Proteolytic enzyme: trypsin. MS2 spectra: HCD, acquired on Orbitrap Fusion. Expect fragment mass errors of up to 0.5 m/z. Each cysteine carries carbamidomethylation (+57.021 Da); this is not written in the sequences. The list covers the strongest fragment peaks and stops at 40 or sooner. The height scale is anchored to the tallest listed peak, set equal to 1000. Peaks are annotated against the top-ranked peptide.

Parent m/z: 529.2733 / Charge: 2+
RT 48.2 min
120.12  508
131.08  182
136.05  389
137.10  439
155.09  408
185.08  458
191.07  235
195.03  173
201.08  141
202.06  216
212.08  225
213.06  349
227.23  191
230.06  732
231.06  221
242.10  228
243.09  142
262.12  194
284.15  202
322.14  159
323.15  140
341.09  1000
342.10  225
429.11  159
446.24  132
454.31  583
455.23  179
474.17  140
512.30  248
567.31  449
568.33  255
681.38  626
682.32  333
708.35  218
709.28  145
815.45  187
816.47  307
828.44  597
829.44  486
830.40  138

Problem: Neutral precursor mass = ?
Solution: Using (m/z − 1.00728) × 2, the mass is 1056.532 Da.

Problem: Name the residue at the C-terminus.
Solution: It is lysine (K).

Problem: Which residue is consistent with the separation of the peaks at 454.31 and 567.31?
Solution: The two peaks differ by 113.00; this matches leucine or isoleucine (L/I), residue mass 113.08.

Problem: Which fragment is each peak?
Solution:
- y1, 155.09
- y2, 284.15
- y3, 341.09
- y4, 454.31
- y5, 567.31
- y6, 681.38
- y7, 828.44
- b2, 230.06
- y1-H2O, 137.10
- b2-H2O, 212.08
- b2-NH3, 213.06
- b4-NH3, 474.17
- a2, 202.06
- immonium F, 120.12
- y4 M+1, 455.23
- y6 M+1, 682.32

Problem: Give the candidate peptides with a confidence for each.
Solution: {"DNFNLLGEK[Label:13C(6)15N(2)]": "99%"}

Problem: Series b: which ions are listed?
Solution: b2.